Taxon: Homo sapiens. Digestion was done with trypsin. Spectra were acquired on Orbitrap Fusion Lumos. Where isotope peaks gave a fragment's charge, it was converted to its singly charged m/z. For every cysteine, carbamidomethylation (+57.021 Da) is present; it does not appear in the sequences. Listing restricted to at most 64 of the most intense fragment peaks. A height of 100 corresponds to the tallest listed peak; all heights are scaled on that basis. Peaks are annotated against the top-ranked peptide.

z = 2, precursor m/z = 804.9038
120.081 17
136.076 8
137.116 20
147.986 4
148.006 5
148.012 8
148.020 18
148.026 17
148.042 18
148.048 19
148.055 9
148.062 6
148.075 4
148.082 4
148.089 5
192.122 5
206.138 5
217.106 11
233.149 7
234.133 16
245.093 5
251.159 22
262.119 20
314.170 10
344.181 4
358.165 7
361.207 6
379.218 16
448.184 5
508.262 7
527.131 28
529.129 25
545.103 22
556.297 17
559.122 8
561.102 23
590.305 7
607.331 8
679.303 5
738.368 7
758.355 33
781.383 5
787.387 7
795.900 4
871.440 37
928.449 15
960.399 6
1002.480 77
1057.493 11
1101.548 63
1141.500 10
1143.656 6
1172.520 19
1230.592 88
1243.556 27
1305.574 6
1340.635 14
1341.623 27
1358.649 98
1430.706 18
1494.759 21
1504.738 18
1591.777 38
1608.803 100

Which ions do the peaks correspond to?
314.170 y2 | 556.297 y4 | 758.355 y6 | 871.440 y7 | 1002.480 y8 | 1101.548 y9 | 1230.592 y10 | 1358.649 y11 | 1494.759 y12 | 251.159 b2 | 379.218 b3 | 508.262 b4 | 607.331 b5 | 738.368 b6 | 1340.635 y11-18 | 1341.623 y11-17 | 233.149 b2-18 | 234.133 b2-17 | 361.207 b3-18 | 590.305 b5-17 | 795.900 p-18^2 | 1608.803 p

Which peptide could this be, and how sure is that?
NK[Label:13C(6)15N(2)]QEVMISDLEER[Label:13C(6)15N(4)] (0.99)

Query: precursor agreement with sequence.
Calculation gives m/z 804.9045, hence an error of -0.8 ppm.